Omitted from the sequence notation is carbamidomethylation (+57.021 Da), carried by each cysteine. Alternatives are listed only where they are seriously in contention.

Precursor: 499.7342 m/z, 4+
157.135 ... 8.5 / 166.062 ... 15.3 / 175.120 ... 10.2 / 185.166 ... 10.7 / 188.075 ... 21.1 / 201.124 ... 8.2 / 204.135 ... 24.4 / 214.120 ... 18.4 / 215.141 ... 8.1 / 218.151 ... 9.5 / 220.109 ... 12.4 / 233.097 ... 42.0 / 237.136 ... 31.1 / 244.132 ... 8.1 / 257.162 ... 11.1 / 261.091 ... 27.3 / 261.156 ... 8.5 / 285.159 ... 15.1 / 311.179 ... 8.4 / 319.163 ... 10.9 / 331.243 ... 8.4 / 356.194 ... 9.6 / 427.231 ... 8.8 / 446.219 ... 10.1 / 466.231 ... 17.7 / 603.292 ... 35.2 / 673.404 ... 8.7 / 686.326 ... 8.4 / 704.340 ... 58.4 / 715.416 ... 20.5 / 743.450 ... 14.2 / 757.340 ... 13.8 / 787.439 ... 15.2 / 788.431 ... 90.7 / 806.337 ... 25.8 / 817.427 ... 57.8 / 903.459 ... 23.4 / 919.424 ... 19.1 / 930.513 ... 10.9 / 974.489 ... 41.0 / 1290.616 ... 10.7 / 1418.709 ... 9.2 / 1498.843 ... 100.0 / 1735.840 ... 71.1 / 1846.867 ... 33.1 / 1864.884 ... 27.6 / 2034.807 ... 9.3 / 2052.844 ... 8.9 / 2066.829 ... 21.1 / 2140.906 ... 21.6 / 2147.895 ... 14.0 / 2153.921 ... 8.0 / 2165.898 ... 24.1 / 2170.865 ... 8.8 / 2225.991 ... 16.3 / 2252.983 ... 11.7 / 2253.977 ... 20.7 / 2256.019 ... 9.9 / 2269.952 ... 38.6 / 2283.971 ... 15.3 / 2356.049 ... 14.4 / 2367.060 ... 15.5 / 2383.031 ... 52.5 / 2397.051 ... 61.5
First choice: MESTEKCEAIITHFN[Deamidated]GK (confidence 99%)
PTMs: deamidation on N15 | Theoretical neutral mass: 1994.9078 Da | Mass error: -0.0 ppm | Bond coverage: 11 of 16 | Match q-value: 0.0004 | Organism: Homo sapiens
Peaks accounted for: y2+ at 204.135, a2+ at 233.097, b2+ at 261.091, y3+ at 319.163, y4+ at 466.231, y5+ at 603.292, y6-H2O+ at 686.326, y6+ at 704.340, b13-NH3++ at 757.340, y7+ at 817.427, y8+ at 930.513, y11+ at 1290.616, y12+ at 1418.709, y15+ at 1735.840, y16-H2O+ at 1846.867, y16+ at 1864.884

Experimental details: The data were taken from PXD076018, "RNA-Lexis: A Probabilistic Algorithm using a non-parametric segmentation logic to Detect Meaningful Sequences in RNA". Source organism: Homo sapiens. The peptides come from proteins digested with trypsin. What were the spectra measured on? Orbitrap Exploris 480. Fragments with a clear isotope pattern were recalculated as singly charged ions.